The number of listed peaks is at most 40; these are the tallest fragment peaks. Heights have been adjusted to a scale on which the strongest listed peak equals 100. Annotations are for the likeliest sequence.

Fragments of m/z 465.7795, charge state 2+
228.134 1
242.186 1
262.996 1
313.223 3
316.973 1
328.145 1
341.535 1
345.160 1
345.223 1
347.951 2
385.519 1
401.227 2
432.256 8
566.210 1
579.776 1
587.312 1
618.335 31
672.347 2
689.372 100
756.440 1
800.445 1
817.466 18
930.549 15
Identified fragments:
345.223	y3 +VAR
432.256	y4 +S
618.335	y5 +W
689.372	y6 +A
817.466	y7 +K
242.186	b2 +LK
313.223	b3 +A
756.440	b7
672.347	y6-NH3
800.445	y7-NH3
930.549	precursor
Ranked matches:
- LKAWSVAR, probability 0.99
Formula: C43H71N13O10; Calculated mass: 929.5447 Da; Backbone bonds with an ion: 6 of 7; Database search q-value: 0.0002; Source protein: Albumin (ALB, P02769); Observed mass: 929.544 Da; Peptide ends: one end was not made by the enzyme

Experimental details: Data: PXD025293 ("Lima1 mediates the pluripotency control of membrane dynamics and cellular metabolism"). Organism of origin: Mus musculus. The study examines the role of Lima1 in mouse embryos and pluripotent stem cells, including its control by the naive pluripotency circuit and its function in membrane blebbing and mitochondrial energetics. This proteomics dataset identifies potential Lima1 interactors by proximity-dependent biotinylation followed by enrichment of biotinylated peptides. Proteolytic enzyme: trypsin. Mass spectrometer used: timsTOF Pro. The peak lists were processed by MaxQuant, which moves fragments of known charge to their 1+ m/z.